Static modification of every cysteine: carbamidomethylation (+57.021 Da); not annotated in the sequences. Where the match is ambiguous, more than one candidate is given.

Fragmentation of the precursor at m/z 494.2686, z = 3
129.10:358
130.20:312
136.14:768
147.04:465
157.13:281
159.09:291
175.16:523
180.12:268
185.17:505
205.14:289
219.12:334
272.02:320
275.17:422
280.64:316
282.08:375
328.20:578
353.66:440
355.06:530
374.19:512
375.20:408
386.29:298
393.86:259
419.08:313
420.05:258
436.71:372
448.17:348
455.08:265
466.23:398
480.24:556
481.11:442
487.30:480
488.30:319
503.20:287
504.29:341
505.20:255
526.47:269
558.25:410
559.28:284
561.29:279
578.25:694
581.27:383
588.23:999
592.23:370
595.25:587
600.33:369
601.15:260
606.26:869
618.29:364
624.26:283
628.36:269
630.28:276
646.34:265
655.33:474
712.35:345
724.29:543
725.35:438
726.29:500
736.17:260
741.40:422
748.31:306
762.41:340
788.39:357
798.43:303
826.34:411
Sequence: RYQGTYGPAIVAGK, confident, 99%
PTMs: none; Monoisotopic mass: 1479.7834 Da; Explained intensity: 28%; Cleavages seen: 10 of 13; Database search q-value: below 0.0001; Source protein: FAD dependent oxidoreductase (Tery_3278, Q10ZD4); Location: 437-450; Protein's organism: Trichodesmium erythraeum; Measured neutral mass: 1479.784 Da; Residues whose order the peaks leave open: R1-Y2, G4-T5, A12-G13
Matched peaks: 129.10 (a1 or y1-H2O), 136.14 (Imm-Y), 147.04 (y1), 275.17 (y3), 328.20 (y7^2), 374.19 (y4), 448.17 (b3), 487.30 (y5), 558.25 (y6), 581.27 (y12^2), 606.26 (b5), 630.28 (b12-H2O^2), 655.33 (y7), 712.35 (y8), 826.34 (b7)

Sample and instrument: Species sampled: Trichodesmium erythraeum IMS101. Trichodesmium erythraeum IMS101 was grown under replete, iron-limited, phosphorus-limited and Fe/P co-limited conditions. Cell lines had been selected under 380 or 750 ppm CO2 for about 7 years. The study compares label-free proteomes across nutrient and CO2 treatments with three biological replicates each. Recorded for this sample: strain: IMS101. Peptides were generated by digestion with trypsin. Instrument for these spectra: Orbitrap Fusion. Expect fragment mass errors of up to 0.5 m/z.